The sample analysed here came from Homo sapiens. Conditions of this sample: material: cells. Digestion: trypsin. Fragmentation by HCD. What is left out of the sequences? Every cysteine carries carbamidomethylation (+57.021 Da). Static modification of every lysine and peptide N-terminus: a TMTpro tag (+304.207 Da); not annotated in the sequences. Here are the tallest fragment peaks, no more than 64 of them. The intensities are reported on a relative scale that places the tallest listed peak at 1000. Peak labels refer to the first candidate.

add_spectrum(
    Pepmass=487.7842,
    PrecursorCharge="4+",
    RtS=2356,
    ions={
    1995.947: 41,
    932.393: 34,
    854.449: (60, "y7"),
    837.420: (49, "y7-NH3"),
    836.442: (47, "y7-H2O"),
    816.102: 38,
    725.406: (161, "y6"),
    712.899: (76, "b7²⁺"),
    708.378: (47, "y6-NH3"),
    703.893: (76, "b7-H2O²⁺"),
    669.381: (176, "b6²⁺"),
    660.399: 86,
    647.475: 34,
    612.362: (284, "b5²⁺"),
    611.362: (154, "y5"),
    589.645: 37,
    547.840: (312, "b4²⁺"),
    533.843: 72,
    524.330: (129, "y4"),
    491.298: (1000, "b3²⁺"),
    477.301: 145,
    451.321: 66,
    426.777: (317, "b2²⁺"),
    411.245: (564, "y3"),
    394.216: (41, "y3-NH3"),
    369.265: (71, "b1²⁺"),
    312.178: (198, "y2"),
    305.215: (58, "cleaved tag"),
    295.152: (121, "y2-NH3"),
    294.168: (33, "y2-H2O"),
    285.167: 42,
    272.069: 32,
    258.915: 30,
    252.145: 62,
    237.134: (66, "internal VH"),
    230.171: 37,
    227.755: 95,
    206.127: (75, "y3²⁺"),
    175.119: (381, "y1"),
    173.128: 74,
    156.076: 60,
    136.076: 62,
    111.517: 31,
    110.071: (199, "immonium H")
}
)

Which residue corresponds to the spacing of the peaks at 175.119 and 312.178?
A difference of 137.059 is observed; it matches histidine (H), residue mass 137.059.

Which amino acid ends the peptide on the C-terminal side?
Arginine [R].

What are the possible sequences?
{"KDEIENSIVHR": "99%"}